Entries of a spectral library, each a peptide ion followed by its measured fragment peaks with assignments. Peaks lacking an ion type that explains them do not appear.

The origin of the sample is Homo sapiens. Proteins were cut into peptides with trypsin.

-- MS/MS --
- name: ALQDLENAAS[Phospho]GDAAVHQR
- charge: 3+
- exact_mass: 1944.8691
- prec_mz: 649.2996
picco 303.177: 259 y2
picco 427.220: 299 y8^2
picco 461.723: 443 y9-H3PO4^2
picco 497.246: 956 y10-H3PO4^2
picco 532.769: 678 y11-H3PO4^2
picco 572.756: 264 y11-H2O^2
picco 589.785: 312 y12-H3PO4^2
picco 610.352: 818 y5
picco 616.640: 677 precursor-H3PO4^3
picco 638.776: 999 y12^2
picco 694.301: 347 y13-H2O^2
picco 759.837: 381 y14^2
picco 768.368: 584 y15-H3PO4^2
picco 768.866: 617 y15-H3PO4^2 iso1
picco 808.845: 278 y15-NH3^2
picco 817.347: 259 y15^2
picco 832.397: 661 y16-H3PO4^2
picco 872.876: 290 y16-NH3^2
picco 881.385: 270 y16^2
picco 993.492: 400 y10-H3PO4
Match confidence: 0.99